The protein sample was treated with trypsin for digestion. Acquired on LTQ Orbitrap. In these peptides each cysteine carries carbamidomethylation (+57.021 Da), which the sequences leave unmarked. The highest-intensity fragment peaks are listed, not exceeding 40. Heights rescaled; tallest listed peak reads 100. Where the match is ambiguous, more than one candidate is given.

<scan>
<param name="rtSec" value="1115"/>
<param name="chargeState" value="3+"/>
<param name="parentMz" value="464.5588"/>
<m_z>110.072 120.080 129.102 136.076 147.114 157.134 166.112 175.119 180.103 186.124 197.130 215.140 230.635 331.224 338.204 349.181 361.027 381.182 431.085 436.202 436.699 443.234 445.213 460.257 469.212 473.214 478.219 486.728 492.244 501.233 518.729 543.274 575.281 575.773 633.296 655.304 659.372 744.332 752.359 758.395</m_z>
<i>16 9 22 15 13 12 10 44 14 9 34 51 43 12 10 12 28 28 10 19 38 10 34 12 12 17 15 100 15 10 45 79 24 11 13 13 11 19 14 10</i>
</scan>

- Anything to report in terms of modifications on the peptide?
  Yes, it has oxidation on M4.

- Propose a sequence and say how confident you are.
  {"ELIM[+15.9949]QGEDERR": 0.99}

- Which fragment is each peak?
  {"166.112": "y2++", "175.119": "y1", "215.140": "a2", "230.635": "y3++", "331.224": "y2", "338.204": "b3-H2O", "381.182": "y6++", "436.202": "y7-H2O++", "436.699": "y7-NH3++", "443.234": "y3-NH3", "445.213": "y7++", "460.257": "y3", "486.728": "y8-CH4SO++", "518.729": "y8++", "575.281": "y4", "744.332": "y6-NH3"}

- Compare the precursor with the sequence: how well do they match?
  That is an error of +2.5 ppm, since the calculated m/z is 464.5576.

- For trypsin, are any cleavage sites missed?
  1 missed: after R10.

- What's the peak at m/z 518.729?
  m/z 518.729 represents y8++, namely the last 8 residues (MQGEDERR), charge 2+.

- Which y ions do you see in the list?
  y1, y2, y3, y4, y6, y7 and y8.